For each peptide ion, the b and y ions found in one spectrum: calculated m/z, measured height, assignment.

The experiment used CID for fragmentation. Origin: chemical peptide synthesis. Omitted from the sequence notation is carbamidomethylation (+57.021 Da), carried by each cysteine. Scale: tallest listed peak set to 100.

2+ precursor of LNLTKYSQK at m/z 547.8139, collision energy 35
228.1343 -- 65 <b2+>; 275.1714 -- 3 <y2+>; 327.1845 -- 2 <y5++>; 341.2183 -- 15 <b3+>; 362.2034 -- 23 <y3+>; 377.7083 -- 2 <y6++>; 434.2504 -- 43 <y7++>; 442.2660 -- 12 <b4+>;
474.7611 -- 3 <b8++>; 491.2718 -- 90 <y8++>; 525.2667 -- 61 <y4+>; 570.3610 -- 3 <b5+>; 653.3617 -- 40 <y5+>; 733.4243 -- 12 <b6+>; 754.4094 -- 100 <y6+>; 820.4564 -- 5 <b7+>;
867.4935 -- 73 <y7+>; 948.5149 -- 18 <b8+>; 981.5364 -- 6 <y8+>

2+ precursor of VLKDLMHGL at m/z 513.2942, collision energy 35
189.1234 -- 5 <y2+>; 213.1598 -- 14 <b2+>; 229.1150 -- 6 <y4++>; 285.6570 -- 3 <y5++>; 326.1823 -- 23 <y3+>; 341.2547 -- 6 <b3+>; 343.1705 -- 6 <y6++>; 350.7068 -- 8 <b6++>;
407.2180 -- 100 <y7++>; 419.2362 -- 42 <b7++>; 447.7469 -- 98 <b8++>; 456.2816 -- 81 <b4+>; 457.2228 -- 41 <y4+>; 463.7600 -- 53 <y8++>; 569.3657 -- 9 <b5+>; 570.3068 -- 14 <y5+>;
685.3338 -- 50 <y6+>; 700.4062 -- 19 <b6+>; 813.4287 -- 69 <y7+>; 837.4651 -- 8 <b7+>; 894.4866 -- 12 <b8+>; 926.5128 -- 6 <y8+>

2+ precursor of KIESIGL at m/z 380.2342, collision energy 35
132.1019 -- 13 <y1+>; 189.1234 -- 59 <y2+>; 242.1863 -- 10 <b2+>; 302.2074 -- 5 <y3+>; 314.6869 -- 4 <b6++>; 371.2289 -- 80 <b3+>; 389.2395 -- 36 <y4+>; 458.2609 -- 5 <b4+>;
518.2820 -- 16 <y5+>; 571.3450 -- 100 <b5+>; 628.3665 -- 58 <b6+>

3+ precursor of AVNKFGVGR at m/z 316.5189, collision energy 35
171.1128 -- 12 <b2+>; 232.1404 -- 3 <y2+>; 332.2005 -- 1 <y6++>; 388.2303 -- 4 <y4+>; 389.2219 -- 100 <y7++>; 438.7561 -- 9 <y8++>; 535.2987 -- 3 <y5+>

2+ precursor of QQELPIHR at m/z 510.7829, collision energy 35
175.1190 -- 10 <y1+>; 257.1244 -- 10 <b2+>; 261.6610 -- 1 <y4++>; 312.1779 -- 13 <y2+>; 318.2030 -- 3 <y5++>; 382.7243 -- 4 <y6++>; 386.1670 -- 5 <b3+>; 423.7271 -- 2 <b7++>;
425.2619 -- 5 <y3+>; 446.7536 -- 5 <y7++>; 499.2511 -- 12 <b4+>; 522.3147 -- 100 <y4+>; 635.3987 -- 19 <y5+>; 709.3879 -- 3 <b6+>; 764.4413 -- 29 <y6+>; 846.4468 -- 9 <b7+>;
892.4999 -- 2 <y7+>

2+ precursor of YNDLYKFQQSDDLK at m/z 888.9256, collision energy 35
260.1969 -- 14 <y2+>; 278.1135 -- 6 <b2+>; 375.2238 -- 15 <y3+>; 393.1405 -- 33 <b3+>; 490.2508 -- 7 <y4+>; 506.2245 -- 18 <b4+>; 577.2828 -- 19 <y5+>; 636.3170 -- 6 <y10++>;
669.2878 -- 20 <b5+>; 692.8590 -- 32 <y11++>; 701.8173 -- 2 <b11++>; 705.3414 -- 17 <y6+>; 750.3724 -- 44 <y12++>; 759.3308 -- 15 <b12++>; 797.3828 -- 10 <b6+>; 807.3939 -- 16 <y13++>;
815.8728 -- 28 <b13++>; 833.4000 -- 22 <y7+>; 944.4512 -- 23 <b7+>; 980.4683 -- 100 <y8+>; 1072.5098 -- 17 <b8+>; 1108.5634 -- 82 <y9+>; 1200.5684 -- 15 <b9+>; 1271.6266 -- 54 <y10+>;
1287.6005 -- 4 <b10+>; 1384.7107 -- 9 <y11+>; 1402.6273 -- 24 <b11+>; 1499.7377 -- 10 <y12+>; 1517.6543 -- 75 <b12+>; 1613.7805 -- 1 <y13+>; 1630.7384 -- 12 <b13+>

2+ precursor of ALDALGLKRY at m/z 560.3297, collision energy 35
182.0812 -- 4 <y1+>; 185.1284 -- 8 <b2+>; 300.1554 -- 28 <b3+>; 318.6950 -- 5 <y5++>; 338.1823 -- 12 <y2+>; 371.1925 -- 30 <b4+>; 375.2371 -- 7 <y6++>; 410.7556 -- 50 <y7++>;
466.2773 -- 19 <y3+>; 468.2691 -- 54 <y8++>; 469.7927 -- 34 <b9++>; 484.2766 -- 10 <b5+>; 524.8111 -- 15 <y9++>; 541.2980 -- 6 <b6+>; 579.3613 -- 10 <y4+>; 636.3828 -- 100 <y5+>;
654.3821 -- 5 <b7+>; 749.4669 -- 30 <y6+>; 820.5040 -- 13 <y7+>; 935.5309 -- 24 <y8+>; 938.5782 -- 2 <b9+>